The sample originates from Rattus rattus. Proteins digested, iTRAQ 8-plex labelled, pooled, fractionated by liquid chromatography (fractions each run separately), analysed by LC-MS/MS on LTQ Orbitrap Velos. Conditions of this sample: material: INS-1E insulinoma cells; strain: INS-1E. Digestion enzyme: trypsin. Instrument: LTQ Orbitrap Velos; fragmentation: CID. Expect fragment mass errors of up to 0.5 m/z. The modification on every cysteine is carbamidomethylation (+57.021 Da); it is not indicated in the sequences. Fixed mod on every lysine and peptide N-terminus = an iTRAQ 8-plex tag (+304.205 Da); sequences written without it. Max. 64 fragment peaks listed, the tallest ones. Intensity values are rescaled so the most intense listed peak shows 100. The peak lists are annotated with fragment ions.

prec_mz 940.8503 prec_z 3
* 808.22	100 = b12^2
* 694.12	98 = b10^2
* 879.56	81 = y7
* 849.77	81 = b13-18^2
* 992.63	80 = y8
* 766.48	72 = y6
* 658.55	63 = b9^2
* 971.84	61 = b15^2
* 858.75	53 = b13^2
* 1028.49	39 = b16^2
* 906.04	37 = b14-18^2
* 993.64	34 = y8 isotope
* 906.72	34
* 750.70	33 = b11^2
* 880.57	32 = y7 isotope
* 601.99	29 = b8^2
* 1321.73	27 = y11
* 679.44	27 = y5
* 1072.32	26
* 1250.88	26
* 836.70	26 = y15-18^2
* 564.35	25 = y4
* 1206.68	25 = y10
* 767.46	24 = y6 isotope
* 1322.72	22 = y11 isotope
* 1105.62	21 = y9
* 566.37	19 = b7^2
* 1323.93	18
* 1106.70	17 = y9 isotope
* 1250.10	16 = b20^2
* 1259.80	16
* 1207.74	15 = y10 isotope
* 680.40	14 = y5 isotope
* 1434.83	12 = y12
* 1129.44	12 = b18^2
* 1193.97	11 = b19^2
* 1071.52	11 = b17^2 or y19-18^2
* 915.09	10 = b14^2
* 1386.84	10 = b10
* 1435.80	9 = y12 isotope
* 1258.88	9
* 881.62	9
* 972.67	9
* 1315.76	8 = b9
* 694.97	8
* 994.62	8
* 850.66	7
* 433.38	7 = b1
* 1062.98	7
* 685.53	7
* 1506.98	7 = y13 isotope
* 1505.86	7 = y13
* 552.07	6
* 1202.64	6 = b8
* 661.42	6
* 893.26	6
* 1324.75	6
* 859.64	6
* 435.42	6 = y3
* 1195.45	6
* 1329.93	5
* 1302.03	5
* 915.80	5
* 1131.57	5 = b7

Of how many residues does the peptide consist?
The peptide has 22 residues.

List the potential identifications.
QVERANEALAIDTLLISDELFR
Assignment confidence: high

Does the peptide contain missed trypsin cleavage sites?
Missed sites: 1, after R4.

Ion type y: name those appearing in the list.
y3, y4, y5, y6, y7, y8, y9, y10, y11, y12 and y13.